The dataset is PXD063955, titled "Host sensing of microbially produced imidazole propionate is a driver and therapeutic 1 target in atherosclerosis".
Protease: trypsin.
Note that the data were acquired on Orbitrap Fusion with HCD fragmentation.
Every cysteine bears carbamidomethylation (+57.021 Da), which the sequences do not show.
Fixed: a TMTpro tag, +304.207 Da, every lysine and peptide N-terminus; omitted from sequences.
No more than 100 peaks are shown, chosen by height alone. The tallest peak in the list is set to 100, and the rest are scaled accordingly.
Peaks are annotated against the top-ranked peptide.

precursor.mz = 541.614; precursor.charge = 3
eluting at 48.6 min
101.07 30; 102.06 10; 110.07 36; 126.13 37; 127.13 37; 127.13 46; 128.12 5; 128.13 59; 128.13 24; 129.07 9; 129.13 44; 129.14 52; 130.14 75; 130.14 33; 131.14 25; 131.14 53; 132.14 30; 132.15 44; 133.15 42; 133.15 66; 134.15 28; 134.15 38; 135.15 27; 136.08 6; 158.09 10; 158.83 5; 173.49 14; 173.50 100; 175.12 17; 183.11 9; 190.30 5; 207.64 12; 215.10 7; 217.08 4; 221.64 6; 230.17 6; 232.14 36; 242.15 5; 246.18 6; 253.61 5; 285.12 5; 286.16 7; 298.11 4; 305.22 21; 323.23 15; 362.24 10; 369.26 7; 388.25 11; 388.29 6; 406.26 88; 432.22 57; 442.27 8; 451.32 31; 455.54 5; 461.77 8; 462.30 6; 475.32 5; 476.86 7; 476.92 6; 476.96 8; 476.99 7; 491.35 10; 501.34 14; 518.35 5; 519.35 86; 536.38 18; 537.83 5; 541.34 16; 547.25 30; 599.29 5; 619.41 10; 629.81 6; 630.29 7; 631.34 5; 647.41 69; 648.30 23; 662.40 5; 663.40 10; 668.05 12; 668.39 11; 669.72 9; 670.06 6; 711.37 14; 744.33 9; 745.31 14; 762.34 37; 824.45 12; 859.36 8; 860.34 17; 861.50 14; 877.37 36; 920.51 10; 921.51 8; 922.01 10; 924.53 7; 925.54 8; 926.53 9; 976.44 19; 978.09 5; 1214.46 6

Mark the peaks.
- y1, 175.12
- y2, 232.14
- y4, 432.22
- y5, 547.25
- y6, 648.30
- y7, 762.34
- y8, 877.37
- y9, 976.44
- b1, 406.26
- b2, 519.35
- b3, 647.41
- b5, 861.50
- y1-NH3, 158.09
- y6-H2O, 630.29
- y7-H2O, 744.33
- y7-NH3, 745.31
- y8-H2O, 859.36
- y8-NH3, 860.34
- b2-H2O, 501.34
- a2, 491.35
- a3, 619.41
- int VD, 215.10
- int TD, 217.08
- int IQ, 242.15
- imm(Q), 101.07
- imm(E), 102.06
- tag ion, 305.22
- reporter ion, 126.13
- reporter ion, 127.13
- reporter ion, 127.13
- reporter ion, 128.12
- reporter ion, 128.13
- reporter ion, 128.13
- reporter ion, 129.13
- reporter ion, 129.14
- reporter ion, 130.14
- reporter ion, 130.14
- reporter ion, 131.14
- reporter ion, 131.14
- reporter ion, 132.14
- reporter ion, 132.15
- reporter ion, 133.15
- reporter ion, 133.15
- reporter ion, 134.15
- reporter ion, 134.15
- reporter ion, 135.15

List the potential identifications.
TIQVDNTDAEGR (prob. 99%)

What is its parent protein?
Cytosol aminopeptidase (Lap3, Q9CPY7), residues 357 to 368.